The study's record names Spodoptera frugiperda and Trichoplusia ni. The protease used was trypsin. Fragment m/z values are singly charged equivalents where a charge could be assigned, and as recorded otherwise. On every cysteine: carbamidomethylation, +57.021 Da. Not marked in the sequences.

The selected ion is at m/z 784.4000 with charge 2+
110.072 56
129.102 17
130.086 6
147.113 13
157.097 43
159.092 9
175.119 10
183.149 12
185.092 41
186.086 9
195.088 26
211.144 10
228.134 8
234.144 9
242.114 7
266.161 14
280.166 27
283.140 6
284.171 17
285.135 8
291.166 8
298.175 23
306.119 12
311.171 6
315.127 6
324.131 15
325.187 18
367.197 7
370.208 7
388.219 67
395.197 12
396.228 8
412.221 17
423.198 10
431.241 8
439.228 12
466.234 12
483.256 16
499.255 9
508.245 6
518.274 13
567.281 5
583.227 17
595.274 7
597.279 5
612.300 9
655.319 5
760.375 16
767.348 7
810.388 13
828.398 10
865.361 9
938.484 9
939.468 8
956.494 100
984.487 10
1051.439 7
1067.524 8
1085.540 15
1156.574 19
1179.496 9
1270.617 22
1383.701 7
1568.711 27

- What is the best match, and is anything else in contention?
  * SPLNAEPVNQSFHK: almost certain

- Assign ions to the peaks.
  147.113 y1, 284.171 y2, 431.241 y3, 518.274 y4, 760.375 y6, 956.494 y8, 1085.540 y9, 1156.574 y10, 1270.617 y11, 1383.701 y12, 185.092 b2, 298.175 b3, 412.221 b4, 483.256 b5, 612.300 b6, 129.102 y1-H2O, 130.086 y1-NH3, 266.161 y2-H2O, 938.484 y8-H2O, 939.468 y8-NH3, 1067.524 y9-H2O, 280.166 b3-H2O, 395.197 b4-NH3, 466.234 b5-NH3, 595.274 b6-NH3, 157.097 a2, 183.149 int. PL-CO, 186.086 int. NA, 211.144 int. PL, 228.134 int. LN, 285.135 int. FH, 311.171 int. PVN, 315.127 int. NAE, 325.187 int. PLN, 439.228 int. PVNQ, 110.072 imm. H